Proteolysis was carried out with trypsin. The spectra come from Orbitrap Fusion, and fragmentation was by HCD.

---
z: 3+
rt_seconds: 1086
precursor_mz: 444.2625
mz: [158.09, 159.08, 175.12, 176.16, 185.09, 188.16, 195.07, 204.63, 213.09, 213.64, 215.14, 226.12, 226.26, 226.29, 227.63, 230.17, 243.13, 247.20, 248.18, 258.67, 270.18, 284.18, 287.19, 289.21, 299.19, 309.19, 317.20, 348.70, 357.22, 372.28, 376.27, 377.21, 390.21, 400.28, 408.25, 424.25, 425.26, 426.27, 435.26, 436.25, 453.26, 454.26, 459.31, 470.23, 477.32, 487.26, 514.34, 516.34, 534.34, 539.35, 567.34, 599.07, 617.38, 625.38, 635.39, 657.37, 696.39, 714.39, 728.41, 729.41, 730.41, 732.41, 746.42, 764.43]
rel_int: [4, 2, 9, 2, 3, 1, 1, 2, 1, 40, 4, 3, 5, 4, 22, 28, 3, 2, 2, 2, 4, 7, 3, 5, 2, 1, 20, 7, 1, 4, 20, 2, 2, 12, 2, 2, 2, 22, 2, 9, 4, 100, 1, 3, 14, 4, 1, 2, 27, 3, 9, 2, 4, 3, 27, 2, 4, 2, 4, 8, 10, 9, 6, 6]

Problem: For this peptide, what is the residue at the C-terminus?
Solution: K (lysine).

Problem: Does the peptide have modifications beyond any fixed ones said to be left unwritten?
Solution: Yes, the peptide bears a TMT 6/10/11-plex tag on the N-terminus and a TMT 6/10/11-plex tag on K8.

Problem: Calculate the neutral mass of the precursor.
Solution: 1329.766 Da, found by subtracting 1.00728 from the m/z and multiplying the difference by 3.

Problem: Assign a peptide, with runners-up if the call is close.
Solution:
1. (tmt)-SHLETGTK(tmt)	very strong

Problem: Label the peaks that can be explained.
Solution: 159.08 (int. TG); 215.14 (int. LE-CO); 227.63 (b2^2+); 230.17 (intact tag); 243.13 (int. LE); 258.67 (y3-H2O^2+); 284.18 (b3^2+); 289.21 (a1); 309.19 (y4-H2O^2+); 317.20 (b1); 348.70 (b4^2+); 376.27 (y1); 390.21 (b5-H2O^2+); 426.27 (a2); 436.25 (b2-H2O); 454.26 (b2); 459.31 (y2-H2O); 477.32 (y2); 516.34 (y3-H2O); 534.34 (y3); 539.35 (a3); 567.34 (b3); 617.38 (y4-H2O); 635.39 (y4); 696.39 (b4); 746.42 (y5-H2O); 764.43 (y5)

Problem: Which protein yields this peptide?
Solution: Transient receptor potential cation channel subfamily M member 7 (TRPM7, Q96QT4), residues 1413 to 1420.

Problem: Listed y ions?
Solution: y1, y2, y3, y4 and y5.

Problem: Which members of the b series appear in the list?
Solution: b1, b2, b3 and b4.

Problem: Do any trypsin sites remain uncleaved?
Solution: There are none.